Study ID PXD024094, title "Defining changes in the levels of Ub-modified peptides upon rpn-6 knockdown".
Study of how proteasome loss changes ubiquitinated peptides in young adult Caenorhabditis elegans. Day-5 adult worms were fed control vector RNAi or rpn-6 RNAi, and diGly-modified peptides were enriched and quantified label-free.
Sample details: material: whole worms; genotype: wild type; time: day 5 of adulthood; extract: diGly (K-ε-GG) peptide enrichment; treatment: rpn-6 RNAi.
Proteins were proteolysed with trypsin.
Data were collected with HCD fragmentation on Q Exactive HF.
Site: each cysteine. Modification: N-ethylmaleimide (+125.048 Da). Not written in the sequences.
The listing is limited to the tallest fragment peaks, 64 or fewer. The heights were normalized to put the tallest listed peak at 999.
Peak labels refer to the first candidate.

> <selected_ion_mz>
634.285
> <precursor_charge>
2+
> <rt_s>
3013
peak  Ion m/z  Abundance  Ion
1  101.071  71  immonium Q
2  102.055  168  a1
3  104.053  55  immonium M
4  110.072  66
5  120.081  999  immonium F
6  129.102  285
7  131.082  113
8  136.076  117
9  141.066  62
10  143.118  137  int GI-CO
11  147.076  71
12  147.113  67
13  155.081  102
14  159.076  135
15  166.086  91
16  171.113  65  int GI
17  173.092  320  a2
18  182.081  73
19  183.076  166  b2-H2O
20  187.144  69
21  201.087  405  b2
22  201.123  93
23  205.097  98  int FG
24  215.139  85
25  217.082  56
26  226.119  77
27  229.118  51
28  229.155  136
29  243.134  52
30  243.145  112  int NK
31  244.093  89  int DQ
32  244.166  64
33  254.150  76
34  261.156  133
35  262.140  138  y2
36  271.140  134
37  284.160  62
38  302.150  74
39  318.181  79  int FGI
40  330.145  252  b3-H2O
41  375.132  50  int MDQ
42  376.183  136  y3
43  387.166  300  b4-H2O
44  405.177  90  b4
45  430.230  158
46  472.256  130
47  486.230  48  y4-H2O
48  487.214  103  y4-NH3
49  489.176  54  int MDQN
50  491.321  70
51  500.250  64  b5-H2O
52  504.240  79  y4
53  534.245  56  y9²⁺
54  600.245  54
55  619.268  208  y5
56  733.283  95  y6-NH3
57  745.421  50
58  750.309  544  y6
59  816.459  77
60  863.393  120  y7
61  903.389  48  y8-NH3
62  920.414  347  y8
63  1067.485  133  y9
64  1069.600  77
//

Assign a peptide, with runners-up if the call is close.
EAFGIMDQNKD (confidence 0.99)

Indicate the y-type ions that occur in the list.
y2, y3, y4, y5, y6, y7, y8 and y9.

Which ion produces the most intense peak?
Identity of m/z 120.081: immonium F - the immonium ion of phenylalanine.